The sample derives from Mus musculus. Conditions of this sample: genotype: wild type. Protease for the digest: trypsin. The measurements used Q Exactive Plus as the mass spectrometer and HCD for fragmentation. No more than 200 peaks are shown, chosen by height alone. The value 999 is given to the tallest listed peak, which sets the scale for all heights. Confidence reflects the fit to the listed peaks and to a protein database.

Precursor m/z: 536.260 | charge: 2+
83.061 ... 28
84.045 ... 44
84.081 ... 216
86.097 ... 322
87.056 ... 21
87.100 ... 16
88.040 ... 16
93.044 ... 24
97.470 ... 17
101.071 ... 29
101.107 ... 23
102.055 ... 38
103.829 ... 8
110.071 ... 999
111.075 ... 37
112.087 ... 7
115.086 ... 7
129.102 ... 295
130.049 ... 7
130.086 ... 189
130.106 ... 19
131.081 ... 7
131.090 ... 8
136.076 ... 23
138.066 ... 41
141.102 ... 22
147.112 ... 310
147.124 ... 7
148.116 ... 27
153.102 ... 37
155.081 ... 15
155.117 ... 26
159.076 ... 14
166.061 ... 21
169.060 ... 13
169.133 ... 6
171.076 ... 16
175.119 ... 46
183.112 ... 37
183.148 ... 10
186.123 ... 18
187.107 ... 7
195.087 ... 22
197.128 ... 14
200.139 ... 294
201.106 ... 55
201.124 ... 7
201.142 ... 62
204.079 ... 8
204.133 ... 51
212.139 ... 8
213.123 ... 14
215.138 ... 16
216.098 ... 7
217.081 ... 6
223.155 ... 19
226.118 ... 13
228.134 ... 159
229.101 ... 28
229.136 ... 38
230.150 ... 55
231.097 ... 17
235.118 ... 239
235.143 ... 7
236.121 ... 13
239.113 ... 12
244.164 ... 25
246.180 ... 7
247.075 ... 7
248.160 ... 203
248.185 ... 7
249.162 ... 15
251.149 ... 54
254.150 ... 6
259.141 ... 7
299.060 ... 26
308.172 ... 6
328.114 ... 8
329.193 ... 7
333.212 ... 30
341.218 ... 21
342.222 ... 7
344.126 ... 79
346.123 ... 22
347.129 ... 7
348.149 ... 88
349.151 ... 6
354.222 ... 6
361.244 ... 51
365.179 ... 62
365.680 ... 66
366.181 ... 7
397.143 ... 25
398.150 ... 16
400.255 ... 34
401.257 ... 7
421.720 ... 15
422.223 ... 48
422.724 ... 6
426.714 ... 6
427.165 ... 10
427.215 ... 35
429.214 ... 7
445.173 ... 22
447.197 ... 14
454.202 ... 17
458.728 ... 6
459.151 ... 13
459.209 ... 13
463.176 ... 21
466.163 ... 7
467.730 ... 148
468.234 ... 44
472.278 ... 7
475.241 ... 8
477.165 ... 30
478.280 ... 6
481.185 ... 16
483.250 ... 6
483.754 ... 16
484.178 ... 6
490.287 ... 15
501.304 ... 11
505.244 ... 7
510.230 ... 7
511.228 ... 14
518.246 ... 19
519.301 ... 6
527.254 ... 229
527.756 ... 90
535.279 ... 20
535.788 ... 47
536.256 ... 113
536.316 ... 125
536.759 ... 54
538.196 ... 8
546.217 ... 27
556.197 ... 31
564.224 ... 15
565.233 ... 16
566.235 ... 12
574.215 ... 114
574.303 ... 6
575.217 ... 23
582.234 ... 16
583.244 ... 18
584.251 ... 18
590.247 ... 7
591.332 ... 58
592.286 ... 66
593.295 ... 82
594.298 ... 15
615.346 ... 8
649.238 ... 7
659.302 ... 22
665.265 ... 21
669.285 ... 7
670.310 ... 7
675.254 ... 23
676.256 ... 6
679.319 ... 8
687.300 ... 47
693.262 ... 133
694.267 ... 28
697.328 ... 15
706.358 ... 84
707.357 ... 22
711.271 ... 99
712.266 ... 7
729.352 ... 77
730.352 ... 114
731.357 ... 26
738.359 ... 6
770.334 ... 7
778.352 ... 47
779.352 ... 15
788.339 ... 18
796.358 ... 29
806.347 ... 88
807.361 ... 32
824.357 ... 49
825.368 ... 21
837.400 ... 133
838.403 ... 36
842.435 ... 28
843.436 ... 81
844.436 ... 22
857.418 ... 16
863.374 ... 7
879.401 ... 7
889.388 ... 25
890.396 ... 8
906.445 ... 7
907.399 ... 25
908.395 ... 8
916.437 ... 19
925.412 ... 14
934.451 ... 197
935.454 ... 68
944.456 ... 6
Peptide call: HPMDTEITK
Probability: 99%
Next best: none
Matched intensity: 64%
Bonds covered: 8 of 8
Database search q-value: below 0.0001
Source protein: AP-2 complex subunit alpha-2 (Ap2a2, P17427)
Position in protein: 858-866
Protein's organism: Mus musculus
Neutral mass: 1070.505 Da
Fragment matches:
84.045: E-H2O immonium
84.081: K-NH3 immonium
86.097: L/I immonium
87.100: L/I immonium isotope
88.040: D immonium
101.107: K immonium
102.055: E immonium
110.071: H immonium
111.075: H immonium isotope
129.102: y1-H2O
130.086: y1-NH3
130.106: y1-H2O isotope
131.090: y1-NH3 isotope
147.112: y1
148.116: y1 isotope
197.128: int. IT-H2O
201.106: int. PM-CO
215.138: int. IT
217.081: int. DT
229.101: int. PM
230.150: y2-H2O
231.097: int. TE
235.118: b2
236.121: b2 isotope
247.075: int. MD
248.160: y2
249.162: y2 isotope
328.114: int. DTE-H2O
344.126: int. PMD
346.123: int. DTE
347.129: int. DTE isotope
348.149: b3-H2O
349.151: b3-H2O isotope
361.244: y3
445.173: int. PMDT
454.202: b8-H2O²⁺
458.728: y8-H2O²⁺
459.209: int. DTEI
463.176: b4-H2O
467.730: y8²⁺
468.234: y8²⁺ isotope
472.278: y4-H2O
477.165: int. MDTE
481.185: b4
490.287: y4
527.254: p-H2O²⁺
527.756: p-H2O²⁺ isotope
536.256: p²⁺
536.759: p²⁺ isotope
564.224: b5-H2O
574.215: int. PMDTE
574.303: y5-NH3
575.217: int. PMDTE isotope
582.234: b5
591.332: y5
687.300: int. PMDTEI
693.262: b6-H2O
694.267: b6-H2O isotope
706.358: y6
707.357: y6 isotope
711.271: b6
796.358: a7
806.347: b7-H2O
824.357: b7
837.400: y7
838.403: y7 isotope
907.399: b8-H2O
908.395: b8-H2O isotope
916.437: y8-H2O
925.412: b8
934.451: y8
935.454: y8 isotope